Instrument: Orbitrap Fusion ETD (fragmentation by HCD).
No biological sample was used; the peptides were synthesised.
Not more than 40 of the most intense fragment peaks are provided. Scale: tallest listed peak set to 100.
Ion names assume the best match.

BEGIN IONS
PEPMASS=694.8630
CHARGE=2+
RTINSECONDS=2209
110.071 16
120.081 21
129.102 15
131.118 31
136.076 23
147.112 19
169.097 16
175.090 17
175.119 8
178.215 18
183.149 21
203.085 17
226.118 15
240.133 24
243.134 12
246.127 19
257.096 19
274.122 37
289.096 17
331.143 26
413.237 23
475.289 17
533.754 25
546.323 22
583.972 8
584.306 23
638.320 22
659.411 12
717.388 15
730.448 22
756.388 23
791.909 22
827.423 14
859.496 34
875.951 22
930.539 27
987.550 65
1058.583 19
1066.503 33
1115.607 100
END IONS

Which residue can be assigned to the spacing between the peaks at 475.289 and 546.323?
Difference 71.034, in line with alanine (A) (residue mass 71.037).

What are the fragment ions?
  129.102 y1-H2O
  147.112 y1
  246.127 a2
  274.122 b2
  289.096 internal C[Carbamidomethyl]GA
  331.143 b3
  475.289 y5
  546.323 y6
  638.320 y14²⁺
  659.411 y7
  730.448 y8
  859.496 y9
  930.539 y10
  987.550 y11
  1058.583 y12
  1115.607 y13

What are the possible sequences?
LC[Carbamidomethyl]GAGAEALAGALSK
Assignment confidence: high